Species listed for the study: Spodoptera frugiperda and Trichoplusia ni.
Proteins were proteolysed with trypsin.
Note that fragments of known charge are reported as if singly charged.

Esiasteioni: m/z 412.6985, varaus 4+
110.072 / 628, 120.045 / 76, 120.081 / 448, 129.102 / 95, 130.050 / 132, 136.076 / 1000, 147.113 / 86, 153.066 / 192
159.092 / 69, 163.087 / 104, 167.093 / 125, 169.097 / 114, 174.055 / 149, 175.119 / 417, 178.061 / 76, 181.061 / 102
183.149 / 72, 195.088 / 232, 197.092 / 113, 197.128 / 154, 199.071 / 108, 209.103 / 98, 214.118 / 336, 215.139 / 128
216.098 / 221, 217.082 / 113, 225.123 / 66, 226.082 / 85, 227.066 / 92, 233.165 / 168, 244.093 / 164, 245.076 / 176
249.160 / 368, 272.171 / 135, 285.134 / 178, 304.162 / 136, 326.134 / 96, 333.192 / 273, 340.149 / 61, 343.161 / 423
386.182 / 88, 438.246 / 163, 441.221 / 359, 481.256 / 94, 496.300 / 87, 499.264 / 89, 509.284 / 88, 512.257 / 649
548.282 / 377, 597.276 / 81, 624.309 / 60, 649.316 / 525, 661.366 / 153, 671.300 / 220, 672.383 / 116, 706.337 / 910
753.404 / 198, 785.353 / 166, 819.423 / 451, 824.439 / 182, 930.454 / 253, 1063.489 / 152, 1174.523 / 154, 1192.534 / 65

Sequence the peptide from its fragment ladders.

Since the precursor at m/z 412.6985 has charge 4+, its neutral mass is 1646.765 Da.

y ions in order from the C-terminus, measured from water plus a proton (19.018):
y1 175.119: +156.101 = R
y2 304.162: +129.043 = E
y3 441.221: +137.059 = H
y4 512.257: +71.036 = A
y5 649.316: +137.059 = H
y6 706.337: +57.021 = G
y7 819.423: +113.086 = L/I
y9 1063.489: +244.066 = perhaps D + E (order unknown)
y10 1192.534: +129.045 = E
MH+ exceeds the last y ion by 455.24, corresponding to residues not identified by this step

Beginning at a proton (1.007), read the b ions from the N-terminus:
b2 214.118: +213.111 = perhaps G + R, or N + V (order unknown)
b3 343.161: +129.043 = E

Joining the ladders at b 343.161 and y 1192.534: 113.08 = L/I

Partial sequence: [213.111 Da]ELE[244.066 Da]LGHAHER. Any L could be I.

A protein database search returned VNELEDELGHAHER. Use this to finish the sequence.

- VN: calculated 213.111, observed 213.111
- DE: calculated 244.070, observed 244.066
Its calculated mass is 1646.765 Da, and the precursor gives 1646.765.

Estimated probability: 0.99
Fragment ions: 110.072 H immonium; 167.093 internal-GH-CO; 175.119 y1; 195.088 internal-GH; 197.092 b2-NH3; 209.103 internal-HA; 214.118 b2; 216.098 internal-NE-CO; 217.082 internal-ED-CO; 226.082 internal-NE-H2O; 227.066 internal-ED-H2O; 244.093 internal-NE; 245.076 internal-ED; 304.162 y2; 326.134 b3-NH3; 343.161 b3; 441.221 y3; 512.257 y4; 649.316 y5; 706.337 y6; 819.423 y7; 930.454 y8-H2O; 1063.489 y9; 1174.523 y10-H2O; 1192.534 y10